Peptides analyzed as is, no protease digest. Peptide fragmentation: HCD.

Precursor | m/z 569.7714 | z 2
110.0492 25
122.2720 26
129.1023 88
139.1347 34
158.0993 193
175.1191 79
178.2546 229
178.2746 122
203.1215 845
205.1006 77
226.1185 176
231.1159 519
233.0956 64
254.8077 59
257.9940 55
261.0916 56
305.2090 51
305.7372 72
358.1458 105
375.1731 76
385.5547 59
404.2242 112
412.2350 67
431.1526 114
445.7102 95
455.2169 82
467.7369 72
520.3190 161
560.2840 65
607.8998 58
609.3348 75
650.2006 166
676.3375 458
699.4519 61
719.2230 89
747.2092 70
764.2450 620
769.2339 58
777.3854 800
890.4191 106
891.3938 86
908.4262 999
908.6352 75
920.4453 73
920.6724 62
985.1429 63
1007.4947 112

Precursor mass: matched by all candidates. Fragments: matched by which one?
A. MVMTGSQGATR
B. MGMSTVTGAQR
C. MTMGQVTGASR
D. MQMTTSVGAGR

Option A, MVMTGSQGATR. Matched b and y fragment ions: 7 for A, 2 for B, 3 for C and 2 for D.

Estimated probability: 99%
Fragment ions:
- 175.1191: y1
- 203.1215: a2
- 205.1006: MT-CO internal
- 231.1159: b2
- 233.0956: MT internal
- 404.2242: y4
- 445.7102: y9-H2O++
- 676.3375: y7
- 777.3854: y8
- 890.4191: y9-H2O
- 891.3938: y9-NH3
- 908.4262: y9
- 1007.4947: y10